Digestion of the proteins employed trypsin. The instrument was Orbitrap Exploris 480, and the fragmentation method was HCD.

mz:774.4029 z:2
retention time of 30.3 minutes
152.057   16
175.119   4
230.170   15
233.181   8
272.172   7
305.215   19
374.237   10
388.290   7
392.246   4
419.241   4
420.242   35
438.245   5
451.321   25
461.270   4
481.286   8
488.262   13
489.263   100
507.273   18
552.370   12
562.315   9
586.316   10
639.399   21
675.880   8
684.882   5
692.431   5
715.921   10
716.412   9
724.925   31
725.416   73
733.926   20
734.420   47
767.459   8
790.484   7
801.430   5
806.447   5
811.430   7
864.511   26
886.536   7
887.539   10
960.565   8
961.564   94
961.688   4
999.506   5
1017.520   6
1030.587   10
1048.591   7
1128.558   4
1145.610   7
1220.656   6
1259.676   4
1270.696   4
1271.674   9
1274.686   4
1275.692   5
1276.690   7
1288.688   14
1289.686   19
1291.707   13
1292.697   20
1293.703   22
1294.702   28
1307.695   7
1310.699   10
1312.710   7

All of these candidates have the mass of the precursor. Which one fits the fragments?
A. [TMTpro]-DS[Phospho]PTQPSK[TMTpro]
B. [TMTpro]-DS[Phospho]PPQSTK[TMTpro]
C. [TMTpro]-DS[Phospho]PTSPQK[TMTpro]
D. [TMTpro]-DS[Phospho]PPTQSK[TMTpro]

B.

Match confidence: confident, 99%
Explained peaks:
305.22  tag ion
392.25  a1
420.24  b1
451.32  y1
481.29  y6++
489.26  b2-H3PO4
552.37  y2
586.32  b3-H3PO4
639.40  y3
725.42  precursor-H3PO4++
767.46  y4
811.43  b5-H3PO4
864.51  y5
961.56  y6
999.51  b7-H3PO4
1030.59  y7-H3PO4
1128.56  y7